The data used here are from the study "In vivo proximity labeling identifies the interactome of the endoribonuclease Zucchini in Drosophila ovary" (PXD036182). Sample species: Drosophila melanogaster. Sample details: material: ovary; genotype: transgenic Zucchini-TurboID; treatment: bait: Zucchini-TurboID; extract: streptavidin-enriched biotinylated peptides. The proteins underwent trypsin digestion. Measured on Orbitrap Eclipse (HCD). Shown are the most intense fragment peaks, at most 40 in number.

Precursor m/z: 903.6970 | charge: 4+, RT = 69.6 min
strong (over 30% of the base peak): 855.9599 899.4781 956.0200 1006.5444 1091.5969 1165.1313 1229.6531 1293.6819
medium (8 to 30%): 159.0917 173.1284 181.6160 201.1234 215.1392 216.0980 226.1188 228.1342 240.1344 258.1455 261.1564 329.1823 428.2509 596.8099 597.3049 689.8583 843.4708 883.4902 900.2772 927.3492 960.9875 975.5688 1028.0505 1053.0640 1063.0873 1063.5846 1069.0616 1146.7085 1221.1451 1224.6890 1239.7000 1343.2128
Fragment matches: 855.9599 y15 2+, 899.4781 y16 2+, 956.0200 y17 2+, 1006.5444 y18 2+, 1063.0873 y19 2+, 1091.5969 y20 2+, 1165.1313 y21 2+, 1229.6531 y22 2+, 1293.6819 y23 2+, 1343.2128 y24 2+, 927.3492 b8, 1221.1451 y22-NH3 2+, 173.1284 internal-IS-CO, 201.1234 internal-IS, 215.1392 internal-LT, 228.1342 internal-VQ, 1063.5846 y19 2+ 13C
ID: ADFNNDSYVQEFGLTISNSMMEVRGRVLPPPK [90%]
Modified residues: none
Chemical formula: C158H247N43O50S2
Calculated monoisotopic mass: 3610.7548 Da
Precursor mass error: +1.1 ppm
Bonds covered: 10 of 31
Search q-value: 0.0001
Residues whose order the peaks leave open: A1-Y8, N18-K32